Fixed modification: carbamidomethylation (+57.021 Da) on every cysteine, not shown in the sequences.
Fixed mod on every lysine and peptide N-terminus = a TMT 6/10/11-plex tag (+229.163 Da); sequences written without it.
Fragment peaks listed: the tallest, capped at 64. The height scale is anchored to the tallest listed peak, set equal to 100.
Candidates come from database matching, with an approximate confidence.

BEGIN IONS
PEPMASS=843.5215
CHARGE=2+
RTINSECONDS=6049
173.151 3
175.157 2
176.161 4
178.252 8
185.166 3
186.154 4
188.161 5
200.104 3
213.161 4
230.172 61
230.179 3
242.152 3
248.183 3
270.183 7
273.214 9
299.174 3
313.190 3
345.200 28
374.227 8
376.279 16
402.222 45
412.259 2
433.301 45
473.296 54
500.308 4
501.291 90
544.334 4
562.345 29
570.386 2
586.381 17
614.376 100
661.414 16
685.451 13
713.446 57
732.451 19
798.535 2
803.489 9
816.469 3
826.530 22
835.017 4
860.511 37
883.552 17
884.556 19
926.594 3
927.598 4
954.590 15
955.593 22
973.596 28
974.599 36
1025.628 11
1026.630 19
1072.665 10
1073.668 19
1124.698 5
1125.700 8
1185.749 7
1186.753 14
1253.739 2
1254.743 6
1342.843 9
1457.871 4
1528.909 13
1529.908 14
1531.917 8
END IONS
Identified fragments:
| m/z | ion |
|---|---|
| 185.166 | int(VL-CO) |
| 200.104 | int(GAA) |
| 213.161 | int(VL) |
| 230.172 | cleaved tag |
| 242.152 | int(LGA) |
| 270.183 | int(GVL) |
| 299.174 | int(GAAV) |
| 313.190 | int(LGAA) |
| 345.200 | b1 |
| 374.227 | a2 |
| 376.279 | y1 |
| 402.222 | b2 |
| 433.301 | y2 |
| 473.296 | a3 |
| 501.291 | b3 |
| 544.334 | y3-H2O |
| 562.345 | y3 |
| 586.381 | a4 |
| 614.376 | b4 |
| 661.414 | y4 |
| 685.451 | a5 |
| 713.446 | b5 |
| 732.451 | y5 |
| 798.535 | a6 |
| 803.489 | y6 |
| 826.530 | b6 |
| 860.511 | y7 |
| 883.552 | b7 |
| 884.556 | b7+i |
| 926.594 | a8 |
| 954.590 | b8 |
| 955.593 | y8-H2O |
| 973.596 | y8 |
| 1025.628 | b9 |
| 1072.665 | y9 |
| 1124.698 | b10 |
| 1185.749 | y10 |
| 1253.739 | b11 |
Call: DGVLVLGAAVEGK
Posterior probability: 0.99
Calculated monoisotopic mass: 1685.0129 Da; Bond coverage: 12 of 12; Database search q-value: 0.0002; Organism: Desulfitobacterium hafniense; Residues the ladder does not order: none

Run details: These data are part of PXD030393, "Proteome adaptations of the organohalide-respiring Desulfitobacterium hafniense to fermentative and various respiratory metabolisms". Taxonomy: Desulfitobacterium hafniense DCB-2. Conditions of this sample: strain: DCB-2; material: cells; extract: OFF-Gel peptide fraction; fraction: 01. The digestion used trypsin. The spectra come from Orbitrap Fusion Lumos, and fragmentation was by HCD.